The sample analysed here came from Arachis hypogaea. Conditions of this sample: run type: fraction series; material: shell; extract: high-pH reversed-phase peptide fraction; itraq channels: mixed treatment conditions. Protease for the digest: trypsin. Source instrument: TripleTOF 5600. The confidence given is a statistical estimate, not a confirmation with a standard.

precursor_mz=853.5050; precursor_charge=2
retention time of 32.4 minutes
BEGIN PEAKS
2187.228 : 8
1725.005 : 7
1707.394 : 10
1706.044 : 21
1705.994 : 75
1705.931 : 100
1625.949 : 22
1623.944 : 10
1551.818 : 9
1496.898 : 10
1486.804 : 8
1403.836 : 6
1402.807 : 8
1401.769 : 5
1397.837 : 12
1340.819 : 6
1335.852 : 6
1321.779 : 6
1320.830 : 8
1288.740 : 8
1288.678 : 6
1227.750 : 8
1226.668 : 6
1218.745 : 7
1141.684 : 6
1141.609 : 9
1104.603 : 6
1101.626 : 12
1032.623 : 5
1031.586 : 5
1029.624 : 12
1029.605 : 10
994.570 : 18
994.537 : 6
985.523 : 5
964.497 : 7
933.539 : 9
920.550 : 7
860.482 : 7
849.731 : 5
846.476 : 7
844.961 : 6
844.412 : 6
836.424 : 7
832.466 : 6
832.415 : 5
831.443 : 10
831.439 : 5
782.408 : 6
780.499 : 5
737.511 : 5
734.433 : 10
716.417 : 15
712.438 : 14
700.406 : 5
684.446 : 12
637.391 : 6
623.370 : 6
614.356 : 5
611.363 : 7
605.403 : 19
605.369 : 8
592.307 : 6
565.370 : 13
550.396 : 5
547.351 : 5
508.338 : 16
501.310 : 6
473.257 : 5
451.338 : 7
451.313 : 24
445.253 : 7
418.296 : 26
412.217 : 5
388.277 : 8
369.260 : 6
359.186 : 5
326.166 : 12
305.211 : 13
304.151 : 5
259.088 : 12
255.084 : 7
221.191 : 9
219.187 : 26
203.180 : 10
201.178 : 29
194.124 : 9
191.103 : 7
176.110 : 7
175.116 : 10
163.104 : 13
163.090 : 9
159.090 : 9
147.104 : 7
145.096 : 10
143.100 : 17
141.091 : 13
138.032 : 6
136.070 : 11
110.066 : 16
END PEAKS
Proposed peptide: (itraq8)-LFFPYEPGK(itraq8) (0.99)
Modifications: an iTRAQ 8-plex tag on the N-terminus and an iTRAQ 8-plex tag on K9
Chemical formula: C70[13C]14H124N16[15N]2O19
Monoisotopic mass: 1704.9701 Da
Explained intensity: 17%
Bonds covered: 7 of 8
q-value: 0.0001
Precursor neutral mass: 1704.995 Da
Residues whose order the peaks leave open: P4-Y5
Peak identities:
mz,ion
418.30,b1
451.31,y1
605.40,y3
508.34,y2
716.42,y4-18
712.44,b3
565.37,b2
305.21,tag ion
684.45,a3
734.43,y4
1141.61,y7
1288.68,y8
994.54,y6
547.35,b2-18